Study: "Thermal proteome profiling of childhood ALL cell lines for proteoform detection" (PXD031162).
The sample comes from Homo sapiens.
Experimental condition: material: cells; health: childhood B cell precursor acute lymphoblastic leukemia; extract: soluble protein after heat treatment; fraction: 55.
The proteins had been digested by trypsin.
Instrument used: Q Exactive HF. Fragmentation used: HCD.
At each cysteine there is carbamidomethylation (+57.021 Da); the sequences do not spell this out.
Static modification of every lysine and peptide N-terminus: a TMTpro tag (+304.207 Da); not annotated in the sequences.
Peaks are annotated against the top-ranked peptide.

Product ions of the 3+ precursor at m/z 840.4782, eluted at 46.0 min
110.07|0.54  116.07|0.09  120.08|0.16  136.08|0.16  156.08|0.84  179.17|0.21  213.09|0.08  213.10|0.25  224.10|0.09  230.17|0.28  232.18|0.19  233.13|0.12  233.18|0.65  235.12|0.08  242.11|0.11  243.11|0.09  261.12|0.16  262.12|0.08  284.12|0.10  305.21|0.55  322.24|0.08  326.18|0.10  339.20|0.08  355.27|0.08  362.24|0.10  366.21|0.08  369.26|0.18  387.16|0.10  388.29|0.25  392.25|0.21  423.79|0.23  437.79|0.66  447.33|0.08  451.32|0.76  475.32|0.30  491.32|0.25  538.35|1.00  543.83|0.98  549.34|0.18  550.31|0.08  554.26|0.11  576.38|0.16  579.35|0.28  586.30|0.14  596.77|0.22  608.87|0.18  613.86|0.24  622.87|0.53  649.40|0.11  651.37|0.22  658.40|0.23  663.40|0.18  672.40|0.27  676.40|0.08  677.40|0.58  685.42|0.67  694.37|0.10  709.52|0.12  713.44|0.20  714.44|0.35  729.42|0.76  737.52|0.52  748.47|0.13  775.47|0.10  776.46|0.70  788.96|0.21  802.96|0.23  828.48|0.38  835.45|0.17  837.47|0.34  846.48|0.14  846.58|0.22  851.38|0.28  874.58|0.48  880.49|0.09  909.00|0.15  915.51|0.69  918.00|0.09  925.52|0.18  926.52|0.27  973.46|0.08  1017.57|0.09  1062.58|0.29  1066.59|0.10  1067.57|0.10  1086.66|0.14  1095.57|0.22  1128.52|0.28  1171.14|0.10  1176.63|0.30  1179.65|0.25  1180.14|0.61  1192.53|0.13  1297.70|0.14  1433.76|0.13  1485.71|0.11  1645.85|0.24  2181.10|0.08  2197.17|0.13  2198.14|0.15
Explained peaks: 110.07 imm H | 120.08 imm F | 213.09 internal-PD | 235.12 internal-HP | 262.12 internal-NF | 284.12 internal-PDA | 305.21 intact tag | 369.26 b1^2+ | 437.79 b2^2+ | 451.32 y1 | 538.35 y2 | 543.83 b4^2+ | 579.35 b5^2+ | 613.86 b6-18^2+ | 622.87 b6^2+ | 663.40 b7-18^2+ | 672.40 b7^2+ | 685.42 y3 | 709.52 a1 | 729.42 b8^2+ | 737.52 b1 | 802.96 b9^2+ | 828.48 y4 | 837.47 b10-18^2+ | 846.48 b10^2+ | 846.58 a2 | 874.58 b2 | 909.00 b11-18^2+ | 915.51 y5 | 918.00 b11^2+ | 1062.58 y6 | 1086.66 b4 | 1176.63 y7 | 1433.76 y10 | 1645.85 y12
Ranking:
- KHPDASVNFSE[+14.0157]FSK (90%)
Mods: methylation on E11
Molecular formula: C96[13C]21H182N22[15N]6O32
Theoretical neutral mass: 2518.4002 Da
Precursor error: +5.0 ppm
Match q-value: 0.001
Protein match: High mobility group protein B1 (HMGB1, P09429)
Position in protein: 30-43
Precursor neutral mass: 2518.413 Da